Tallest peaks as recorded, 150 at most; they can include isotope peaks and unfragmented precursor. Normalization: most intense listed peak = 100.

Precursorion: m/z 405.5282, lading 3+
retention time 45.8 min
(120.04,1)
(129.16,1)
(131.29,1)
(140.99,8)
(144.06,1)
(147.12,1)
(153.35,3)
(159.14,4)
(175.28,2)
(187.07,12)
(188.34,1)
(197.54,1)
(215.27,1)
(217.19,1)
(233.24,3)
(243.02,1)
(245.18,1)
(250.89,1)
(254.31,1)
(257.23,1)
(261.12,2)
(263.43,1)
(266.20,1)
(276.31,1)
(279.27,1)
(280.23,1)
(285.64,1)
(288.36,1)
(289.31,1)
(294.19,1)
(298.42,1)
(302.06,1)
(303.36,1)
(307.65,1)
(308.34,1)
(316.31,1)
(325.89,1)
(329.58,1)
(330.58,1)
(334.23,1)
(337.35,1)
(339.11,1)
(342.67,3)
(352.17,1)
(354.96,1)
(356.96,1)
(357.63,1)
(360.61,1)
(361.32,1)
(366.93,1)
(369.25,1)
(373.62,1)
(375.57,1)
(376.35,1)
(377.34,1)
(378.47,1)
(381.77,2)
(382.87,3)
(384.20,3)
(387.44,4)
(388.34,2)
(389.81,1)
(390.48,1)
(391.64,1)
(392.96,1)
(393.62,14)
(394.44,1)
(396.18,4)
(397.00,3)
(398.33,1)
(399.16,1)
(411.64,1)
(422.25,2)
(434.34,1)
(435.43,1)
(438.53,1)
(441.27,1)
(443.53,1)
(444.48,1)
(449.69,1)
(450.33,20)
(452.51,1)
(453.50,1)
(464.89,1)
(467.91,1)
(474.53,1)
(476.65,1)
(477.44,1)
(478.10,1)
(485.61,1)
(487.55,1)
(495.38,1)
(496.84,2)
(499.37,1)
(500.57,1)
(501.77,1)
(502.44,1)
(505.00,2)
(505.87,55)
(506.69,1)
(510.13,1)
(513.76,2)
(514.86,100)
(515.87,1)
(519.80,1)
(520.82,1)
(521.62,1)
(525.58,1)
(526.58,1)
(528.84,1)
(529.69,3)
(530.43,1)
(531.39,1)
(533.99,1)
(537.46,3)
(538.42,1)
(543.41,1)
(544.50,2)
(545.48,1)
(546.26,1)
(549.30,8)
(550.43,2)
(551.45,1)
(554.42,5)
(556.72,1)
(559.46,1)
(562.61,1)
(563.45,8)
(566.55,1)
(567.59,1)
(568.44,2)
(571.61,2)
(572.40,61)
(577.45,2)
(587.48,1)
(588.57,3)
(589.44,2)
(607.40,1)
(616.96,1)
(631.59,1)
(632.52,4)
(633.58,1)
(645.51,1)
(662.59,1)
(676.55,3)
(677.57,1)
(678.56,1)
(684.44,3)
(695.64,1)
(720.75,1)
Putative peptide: ADESKFDQFK, probability 0.99
Mods: none
Chemical formula: C54H79N13O19
Intensity explained: 61%
From protein: UPF0337 protein SAV1625 (SAV1625, Q99TM4)
Location: 2-11
Order not shown by the fragments: S4-K5, D7-K10
Assignments: y4 at 537.46, y5 at 684.44, y5 2+ at 342.67, y7 2+ at 450.33, y8 2+ at 514.86, y9 2+ at 572.40, b2 at 187.07, y8-H2O 2+ at 505.87, y9-H2O 2+ at 563.45, a2 at 159.14, y4 isotope at 538.42

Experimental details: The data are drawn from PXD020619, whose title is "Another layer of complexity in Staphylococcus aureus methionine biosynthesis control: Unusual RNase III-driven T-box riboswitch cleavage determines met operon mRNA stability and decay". The material is from Staphylococcus aureus subsp. aureus str. Newman. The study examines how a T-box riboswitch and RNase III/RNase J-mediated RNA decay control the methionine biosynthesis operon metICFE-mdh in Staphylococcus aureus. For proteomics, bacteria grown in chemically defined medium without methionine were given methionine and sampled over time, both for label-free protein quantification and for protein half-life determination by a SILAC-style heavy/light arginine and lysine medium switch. Proteins were subjected to digestion with trypsin. Fragmentation by CID. Expect fragment mass errors of up to 0.5 m/z.